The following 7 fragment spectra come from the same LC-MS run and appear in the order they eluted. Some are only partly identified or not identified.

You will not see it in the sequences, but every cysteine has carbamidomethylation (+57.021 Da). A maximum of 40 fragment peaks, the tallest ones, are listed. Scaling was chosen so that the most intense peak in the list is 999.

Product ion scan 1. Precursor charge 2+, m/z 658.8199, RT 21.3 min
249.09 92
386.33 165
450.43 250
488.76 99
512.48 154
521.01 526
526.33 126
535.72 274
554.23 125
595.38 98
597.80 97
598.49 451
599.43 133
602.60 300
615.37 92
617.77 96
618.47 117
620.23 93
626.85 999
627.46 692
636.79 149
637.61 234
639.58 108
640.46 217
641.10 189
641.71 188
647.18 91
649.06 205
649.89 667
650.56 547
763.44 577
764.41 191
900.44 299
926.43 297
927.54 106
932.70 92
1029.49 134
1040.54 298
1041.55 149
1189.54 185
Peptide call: IYNYTPDM(ox)KR
Posterior probability: 99%
Monoisotopic mass: 1315.6231 Da; Backbone bonds with an ion: 5 of 9; Species: Mus musculus
Peaks accounted for: y3 +M(ox)KR at 450.43, y6 +TPD at 763.44, y7 +Y at 926.43, y8 +N at 1040.54, y8(2+) at 521.01, y9(2+) +Y at 602.60, b4 at 554.23, a2 at 249.09, a4 at 526.33, prec-H2O(2+) at 649.89, y6 isotope at 764.41, y7 isotope at 927.54, y8 isotope at 1041.55

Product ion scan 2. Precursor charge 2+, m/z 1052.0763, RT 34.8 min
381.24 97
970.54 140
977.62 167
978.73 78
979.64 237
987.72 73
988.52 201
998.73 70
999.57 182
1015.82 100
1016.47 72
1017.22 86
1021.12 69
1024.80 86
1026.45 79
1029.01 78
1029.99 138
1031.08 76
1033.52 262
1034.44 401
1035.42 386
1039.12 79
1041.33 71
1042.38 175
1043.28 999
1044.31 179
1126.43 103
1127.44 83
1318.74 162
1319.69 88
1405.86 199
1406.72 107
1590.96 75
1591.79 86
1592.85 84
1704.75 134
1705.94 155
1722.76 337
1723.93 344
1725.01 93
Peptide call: ELQAAGKSPEDLEKLLPHK
Posterior probability: 90%
Monoisotopic mass: 2102.1372 Da; Backbone bonds with an ion: 6 of 18; Species: Mus musculus
Peaks accounted for: y3 +PHK at 381.24, y8 at 977.62, y11 +PED at 1318.74, y12 +S at 1405.86, y14 +GK at 1590.96, y18(2+) at 987.72, b11 at 1126.43, b16 at 1722.76, b15-H2O at 1591.79, b16-H2O at 1704.75, b16-NH3 at 1705.94, prec-H2O(2+) at 1043.28, y8 isotope at 978.73, b11 isotope at 1127.44, y11 isotope at 1319.69, y12 isotope at 1406.72, b16 isotope at 1723.93

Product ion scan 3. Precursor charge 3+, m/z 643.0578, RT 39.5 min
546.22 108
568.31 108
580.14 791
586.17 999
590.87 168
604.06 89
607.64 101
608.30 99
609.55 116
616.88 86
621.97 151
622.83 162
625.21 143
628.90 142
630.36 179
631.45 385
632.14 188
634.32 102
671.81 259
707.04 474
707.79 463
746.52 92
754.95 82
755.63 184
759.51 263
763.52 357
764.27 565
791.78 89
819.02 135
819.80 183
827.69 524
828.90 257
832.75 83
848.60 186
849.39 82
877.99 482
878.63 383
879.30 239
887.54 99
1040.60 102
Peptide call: TATQLAVNKIKEIAVTVK
Posterior probability: 99%
Monoisotopic mass: 1926.1514 Da; Backbone bonds with an ion: 10 of 17; Species: Mus musculus
Peaks accounted for: y6 at 630.36, y7 +E at 759.51, y8 +K at 887.54, y11(2+) +NKI at 621.97, y13(2+) +AV at 707.04, y14(2+) +L at 763.52, y15(2+) +Q at 827.69, y16(2+) +T at 877.99, y17(3+) +A at 609.55, b6 at 586.17, b10 at 1040.60, b6-H2O at 568.31

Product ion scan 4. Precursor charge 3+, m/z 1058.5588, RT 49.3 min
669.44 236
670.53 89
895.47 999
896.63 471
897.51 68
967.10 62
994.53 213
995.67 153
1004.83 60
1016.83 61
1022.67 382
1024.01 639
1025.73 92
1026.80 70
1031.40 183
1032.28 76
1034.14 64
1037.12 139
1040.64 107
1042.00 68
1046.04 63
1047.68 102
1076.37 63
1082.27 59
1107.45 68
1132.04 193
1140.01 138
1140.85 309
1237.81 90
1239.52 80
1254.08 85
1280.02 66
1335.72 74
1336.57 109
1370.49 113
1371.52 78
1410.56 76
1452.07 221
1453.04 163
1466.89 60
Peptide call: NQLFLFKDEKYWLINNLVPEPHYPR
Posterior probability: 90%
Monoisotopic mass: 3172.6498 Da; Backbone bonds with an ion: 9 of 24; Species: Mus musculus
Peaks accounted for: y5 at 669.44, y7 +PE at 895.47, y8 +V at 994.53, y11 +NNL at 1335.72, y20(2+) at 1280.02, y21(2+) +L at 1336.57, b16(2+) at 1034.14, b18(2+) +LV at 1140.01, b22(2+) at 1370.49, b23(2+) +Y at 1452.07, y5 isotope at 670.53, y7 isotope at 896.63, y8 isotope at 995.67

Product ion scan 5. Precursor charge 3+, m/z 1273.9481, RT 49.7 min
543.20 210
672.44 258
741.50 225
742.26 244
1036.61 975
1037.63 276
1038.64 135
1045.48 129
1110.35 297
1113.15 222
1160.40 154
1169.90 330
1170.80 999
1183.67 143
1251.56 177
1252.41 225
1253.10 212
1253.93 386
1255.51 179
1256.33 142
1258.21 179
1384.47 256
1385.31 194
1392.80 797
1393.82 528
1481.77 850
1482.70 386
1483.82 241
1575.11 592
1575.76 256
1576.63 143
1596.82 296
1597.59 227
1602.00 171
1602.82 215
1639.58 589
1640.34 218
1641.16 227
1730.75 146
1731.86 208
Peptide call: LVLNKNPVNYFAEVEQM(ox)AFDPSNM(ox)PPGIEPSPDK
Posterior probability: 90%
Monoisotopic mass: 3818.8172 Da; Backbone bonds with an ion: 8 of 33; Species: Mus musculus
Peaks accounted for: y6 at 672.44, y10 at 1036.61, y11 +M(ox) at 1183.67, y14 +PSN at 1481.77, y14(2+) at 741.50, y15 +D at 1596.82, y19(2+) at 1045.48, y20(2+) +E at 1110.35, b14 at 1602.00, b20(2+) at 1169.90, b24(2+) at 1392.80, b28(2+) at 1575.11, b29(2+) +E at 1639.58, b22-H2O(2+) at 1253.10, y10 isotope at 1037.63, y14 isotope at 1482.70

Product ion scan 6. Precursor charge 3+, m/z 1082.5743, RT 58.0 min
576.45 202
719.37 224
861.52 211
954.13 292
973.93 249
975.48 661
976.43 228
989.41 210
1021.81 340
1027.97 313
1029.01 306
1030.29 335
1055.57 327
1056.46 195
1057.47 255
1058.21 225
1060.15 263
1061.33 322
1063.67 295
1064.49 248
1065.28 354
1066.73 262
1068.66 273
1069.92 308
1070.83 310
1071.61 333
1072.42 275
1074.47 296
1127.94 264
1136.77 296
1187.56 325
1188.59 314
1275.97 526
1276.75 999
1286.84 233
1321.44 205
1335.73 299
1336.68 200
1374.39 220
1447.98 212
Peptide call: YTLNILEDIGGGQKVNDDIIVNWVNTTLK
Posterior probability: 90%
Monoisotopic mass: 3244.6980 Da; Backbone bonds with an ion: 8 of 28; Species: Mus musculus
Peaks accounted for: y5 at 576.45, y7 +WV at 861.52, y8 +N at 975.48, y9 +V at 1074.47, y10 +I at 1187.56, y24(2+) at 1321.44, b13 at 1374.39, b18(2+) at 973.93, b19(2+) +I at 1030.29, b24(2+) at 1335.73, y8 isotope at 976.43

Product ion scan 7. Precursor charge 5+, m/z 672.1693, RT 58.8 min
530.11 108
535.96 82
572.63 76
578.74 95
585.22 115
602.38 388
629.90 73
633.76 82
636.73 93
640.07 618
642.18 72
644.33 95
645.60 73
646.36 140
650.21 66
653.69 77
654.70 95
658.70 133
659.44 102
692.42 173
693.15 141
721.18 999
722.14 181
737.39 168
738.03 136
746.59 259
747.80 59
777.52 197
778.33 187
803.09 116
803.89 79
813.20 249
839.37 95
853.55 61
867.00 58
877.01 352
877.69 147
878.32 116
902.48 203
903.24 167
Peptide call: GSKFFNHLSAVSESIQALGWVALAAKPGPFVK
Posterior probability: 60%
Peaks accounted for: y6 at 644.33, y16(2+) at 813.20, y17(2+) +Q at 877.01, b14(2+) at 746.59, b15(2+) +I at 803.09, b16(2+) +Q at 867.00, b17(2+) +A at 902.48, b17(3+) at 602.38, b18(3+) +L at 640.07, y14(2+) or b20(3+) at 721.18, y15(2+) or b22(3+) at 777.52

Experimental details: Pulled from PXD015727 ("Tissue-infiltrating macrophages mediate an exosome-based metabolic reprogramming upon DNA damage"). The specimen is from Mus musculus. The sample: run type: fraction series; material: bone marrow-derived macrophage conditioned medium; medium: serum-free medium; time: 24 hours culture; extract: SDS-PAGE gel slices, in-gel trypsin digest. Digestion protease: trypsin. These spectra were measured on LTQ Orbitrap. Fragment tolerance: 0.5 m/z.